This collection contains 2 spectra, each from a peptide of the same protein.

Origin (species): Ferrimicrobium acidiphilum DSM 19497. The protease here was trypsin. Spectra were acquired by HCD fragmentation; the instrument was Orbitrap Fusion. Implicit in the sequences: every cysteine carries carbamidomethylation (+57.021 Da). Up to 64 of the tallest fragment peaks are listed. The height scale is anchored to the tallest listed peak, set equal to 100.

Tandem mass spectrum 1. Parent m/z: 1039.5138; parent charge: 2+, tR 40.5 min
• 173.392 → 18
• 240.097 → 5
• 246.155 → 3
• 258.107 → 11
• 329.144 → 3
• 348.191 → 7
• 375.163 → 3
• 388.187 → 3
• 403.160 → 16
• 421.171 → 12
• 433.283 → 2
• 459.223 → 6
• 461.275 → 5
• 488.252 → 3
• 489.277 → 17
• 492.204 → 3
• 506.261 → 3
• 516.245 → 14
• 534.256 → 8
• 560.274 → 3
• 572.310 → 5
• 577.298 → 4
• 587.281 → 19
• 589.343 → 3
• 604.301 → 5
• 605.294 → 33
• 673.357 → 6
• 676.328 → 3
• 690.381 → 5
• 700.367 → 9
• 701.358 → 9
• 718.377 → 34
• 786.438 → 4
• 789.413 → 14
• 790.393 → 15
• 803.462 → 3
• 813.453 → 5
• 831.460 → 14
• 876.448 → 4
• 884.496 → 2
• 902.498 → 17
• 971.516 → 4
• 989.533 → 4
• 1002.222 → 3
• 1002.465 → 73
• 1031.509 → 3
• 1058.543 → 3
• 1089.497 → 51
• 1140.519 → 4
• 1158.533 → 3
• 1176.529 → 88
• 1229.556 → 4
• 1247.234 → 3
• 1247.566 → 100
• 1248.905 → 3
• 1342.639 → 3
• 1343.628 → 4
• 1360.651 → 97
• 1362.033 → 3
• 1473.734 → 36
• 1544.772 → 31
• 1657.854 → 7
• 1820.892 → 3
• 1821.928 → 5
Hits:
* EQYLAILASSPDWDGSVAR (confident, 99%)
Peak assignments:
• 173.392 → 18 "?"
• 240.097 → 5 "b2-H2O"
• 246.155 → 3 "y2"
• 258.107 → 11 "b2"
• 329.144 → 3 "?"
• 348.191 → 7 "int YLA"
• 375.163 → 3 "?"
• 388.187 → 3 "?"
• 403.160 → 16 "b3-H2O"
• 421.171 → 12 "b3"
• 433.283 → 2 "?"
• 459.223 → 6 "?"
• 461.275 → 5 "int YLAI"
• 488.252 → 3 "?"
• 489.277 → 17 "y5"
• 492.204 → 3 "?"
• 506.261 → 3 "a4"
• 516.245 → 14 "b4-H2O"
• 534.256 → 8 "b4"
• 560.274 → 3 "?"
• 572.310 → 5 "?"
• 577.298 → 4 "a5"
• 587.281 → 19 "b5-H2O"
• 589.343 → 3 "?"
• 604.301 → 5 "y6"
• 605.294 → 33 "b5"
• 673.357 → 6 "?"
• 676.328 → 3 "?"
• 690.381 → 5 "a6"
• 700.367 → 9 "b6-H2O"
• 701.358 → 9 "?"
• 718.377 → 34 "b6"
• 786.438 → 4 "?"
• 789.413 → 14 "?"
• 790.393 → 15 "?"
• 803.462 → 3 "a7"
• 813.453 → 5 "b7-H2O"
• 831.460 → 14 "b7"
• 876.448 → 4 "?"
• 884.496 → 2 "b8-H2O"
• 902.498 → 17 "b8"
• 971.516 → 4 "b9-H2O"
• 989.533 → 4 "b9"
• 1002.222 → 3 "?"
• 1002.465 → 73 "y9"
• 1031.509 → 3 "?"
• 1058.543 → 3 "b10-H2O"
• 1089.497 → 51 "y10"
• 1140.519 → 4 "?"
• 1158.533 → 3 "?"
• 1176.529 → 88 "y11"
• 1229.556 → 4 "y12-H2O"
• 1247.234 → 3 "?"
• 1247.566 → 100 "y12"
• 1248.905 → 3 "?"
• 1342.639 → 3 "y13-H2O"
• 1343.628 → 4 "y13-NH3"
• 1360.651 → 97 "y13"
• 1362.033 → 3 "?"
• 1473.734 → 36 "y14"
• 1544.772 → 31 "y15"
• 1657.854 → 7 "y16"
• 1820.892 → 3 "?"
• 1821.928 → 5 "?"

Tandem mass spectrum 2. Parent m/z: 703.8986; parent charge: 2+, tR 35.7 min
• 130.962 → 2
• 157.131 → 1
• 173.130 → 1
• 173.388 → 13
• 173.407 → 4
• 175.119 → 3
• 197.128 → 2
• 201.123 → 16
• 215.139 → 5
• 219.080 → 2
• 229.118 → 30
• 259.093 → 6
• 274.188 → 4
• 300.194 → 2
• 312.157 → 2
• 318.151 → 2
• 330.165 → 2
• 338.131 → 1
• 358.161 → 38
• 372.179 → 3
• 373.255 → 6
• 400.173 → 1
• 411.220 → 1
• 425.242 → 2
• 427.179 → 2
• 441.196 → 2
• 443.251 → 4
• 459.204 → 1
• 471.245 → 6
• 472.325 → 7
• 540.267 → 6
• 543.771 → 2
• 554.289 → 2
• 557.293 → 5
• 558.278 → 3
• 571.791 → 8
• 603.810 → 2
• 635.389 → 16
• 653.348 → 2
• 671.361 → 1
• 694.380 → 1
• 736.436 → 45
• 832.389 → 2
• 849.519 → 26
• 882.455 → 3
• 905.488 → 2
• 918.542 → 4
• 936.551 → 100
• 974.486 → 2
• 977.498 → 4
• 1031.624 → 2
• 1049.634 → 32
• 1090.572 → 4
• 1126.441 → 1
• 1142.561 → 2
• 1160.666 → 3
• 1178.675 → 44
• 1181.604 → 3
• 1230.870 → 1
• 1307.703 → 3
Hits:
* VEEISLTYVVVR (confident, 99%)
Peak assignments:
• 130.962 → 2 "?"
• 157.131 → 1 "?"
• 173.130 → 1 "?"
• 173.388 → 13 "?"
• 173.407 → 4 "?"
• 175.119 → 3 "y1"
• 197.128 → 2 "int LT-H2O"
• 201.123 → 16 "a2"
• 215.139 → 5 "int LT"
• 219.080 → 2 "?"
• 229.118 → 30 "b2"
• 259.093 → 6 "int EE"
• 274.188 → 4 "y2"
• 300.194 → 2 "?"
• 312.157 → 2 "?"
• 318.151 → 2 "?"
• 330.165 → 2 "a3"
• 338.131 → 1 "?"
• 358.161 → 38 "b3"
• 372.179 → 3 "int EEI"
• 373.255 → 6 "y3"
• 400.173 → 1 "?"
• 411.220 → 1 "?"
• 425.242 → 2 "?"
• 427.179 → 2 "?"
• 441.196 → 2 "?"
• 443.251 → 4 "a4"
• 459.204 → 1 "?"
• 471.245 → 6 "b4"
• 472.325 → 7 "y4"
• 540.267 → 6 "b5-H2O"
• 543.771 → 2 "?"
• 554.289 → 2 "?"
• 557.293 → 5 "?"
• 558.278 → 3 "b5"
• 571.791 → 8 "?"
• 603.810 → 2 "?"
• 635.389 → 16 "y5"
• 653.348 → 2 "b6-H2O"
• 671.361 → 1 "b6"
• 694.380 → 1 "?"
• 736.436 → 45 "y6"
• 832.389 → 2 "?"
• 849.519 → 26 "y7"
• 882.455 → 3 "?"
• 905.488 → 2 "?"
• 918.542 → 4 "y8-H2O"
• 936.551 → 100 "y8"
• 974.486 → 2 "?"
• 977.498 → 4 "?"
• 1031.624 → 2 "y9-H2O"
• 1049.634 → 32 "y9"
• 1090.572 → 4 "?"
• 1126.441 → 1 "?"
• 1142.561 → 2 "?"
• 1160.666 → 3 "y10-H2O"
• 1178.675 → 44 "y10"
• 1181.604 → 3 "?"
• 1230.870 → 1 "?"
• 1307.703 → 3 "?"

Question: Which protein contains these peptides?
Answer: Miniconductance mechanosensitive channel MscM (mscM, A0A0D8FUT0).

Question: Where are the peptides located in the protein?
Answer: VEEISLTYVVVR (212-223), EQYLAILASSPDWDGSVAR (271-289).

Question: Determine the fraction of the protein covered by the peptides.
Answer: Residue count: 31 covered of 395 total (8%).